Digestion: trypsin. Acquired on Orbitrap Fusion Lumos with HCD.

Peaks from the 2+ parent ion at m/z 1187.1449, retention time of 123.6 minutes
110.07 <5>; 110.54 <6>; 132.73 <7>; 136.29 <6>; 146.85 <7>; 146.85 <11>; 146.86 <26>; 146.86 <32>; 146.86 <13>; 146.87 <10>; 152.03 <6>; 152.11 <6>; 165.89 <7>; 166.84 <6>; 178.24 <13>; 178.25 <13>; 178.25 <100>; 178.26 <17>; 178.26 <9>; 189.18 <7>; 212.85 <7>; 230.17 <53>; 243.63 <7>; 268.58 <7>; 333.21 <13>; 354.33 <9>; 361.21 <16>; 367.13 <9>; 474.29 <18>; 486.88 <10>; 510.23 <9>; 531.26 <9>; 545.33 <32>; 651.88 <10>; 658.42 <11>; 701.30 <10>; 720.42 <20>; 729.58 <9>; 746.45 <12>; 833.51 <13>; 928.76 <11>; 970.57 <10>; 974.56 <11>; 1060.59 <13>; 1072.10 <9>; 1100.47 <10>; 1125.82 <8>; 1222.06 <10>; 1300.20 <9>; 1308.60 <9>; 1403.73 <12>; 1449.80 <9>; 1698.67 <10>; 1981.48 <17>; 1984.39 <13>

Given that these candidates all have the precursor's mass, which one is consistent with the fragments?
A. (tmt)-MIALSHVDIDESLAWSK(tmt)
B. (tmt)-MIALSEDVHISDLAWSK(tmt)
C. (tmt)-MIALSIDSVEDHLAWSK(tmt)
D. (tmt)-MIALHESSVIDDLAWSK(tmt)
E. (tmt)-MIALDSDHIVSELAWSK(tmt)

C, sequence (tmt)-MIALSIDSVEDHLAWSK(tmt). The matched b and y ions number 6 for A, 6 for B, 9 for C, 7 for D and 6 for E.

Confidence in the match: 99%
Peak labels:
- y4+, 720.42
- y5+, 833.51
- y6+, 970.57
- b1+, 361.21
- b2+, 474.29
- b3+, 545.33
- b4+, 658.42
- b8+, 1060.59
- b11+, 1403.73
- a1+, 333.21
- imm(H), 110.07
- intact tag, 230.17